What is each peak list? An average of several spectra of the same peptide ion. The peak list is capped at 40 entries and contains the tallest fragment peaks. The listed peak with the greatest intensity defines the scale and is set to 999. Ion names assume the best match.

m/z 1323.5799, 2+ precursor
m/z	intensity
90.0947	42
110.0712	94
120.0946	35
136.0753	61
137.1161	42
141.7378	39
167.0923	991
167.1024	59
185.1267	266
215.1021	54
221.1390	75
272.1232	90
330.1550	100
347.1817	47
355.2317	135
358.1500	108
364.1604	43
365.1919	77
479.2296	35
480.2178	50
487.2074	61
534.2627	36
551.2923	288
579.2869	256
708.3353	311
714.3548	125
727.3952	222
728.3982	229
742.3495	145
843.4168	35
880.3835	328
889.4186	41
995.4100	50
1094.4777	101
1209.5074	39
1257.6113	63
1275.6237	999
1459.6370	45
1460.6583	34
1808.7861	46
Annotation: 215.10 (b2 +VD) | 272.12 (b3 +G) | 579.29 (b5 +LH[Carbamidomethyl]) | 742.35 (b6 +Y) | 889.42 (b7 +F) | 551.29 (a5) | 714.35 (a6) | 110.07 (imm H) | 136.08 (imm Y)
Top candidate: VDGLH[Carbamidomethyl]YFSDNKDVDGDQTYM[Carbamidomethyl]R[Carbamidomethyl] (40%) / VDGLH[Carbamidomethyl]YFSDNK[Carbamidomethyl]DVDGDQTYMR[Carbamidomethyl] (25%) / VDGLH[Carbamidomethyl]YFSDNKDVDGD[Carbamidomethyl]QTYMR[Carbamidomethyl] (5%) / VDGLH[Carbamidomethyl]YFSDNKDVD[Carbamidomethyl]GDQTYMR[Carbamidomethyl] (5%)

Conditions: Species of origin: Escherichia coli. Fragmentation was carried out by HCD.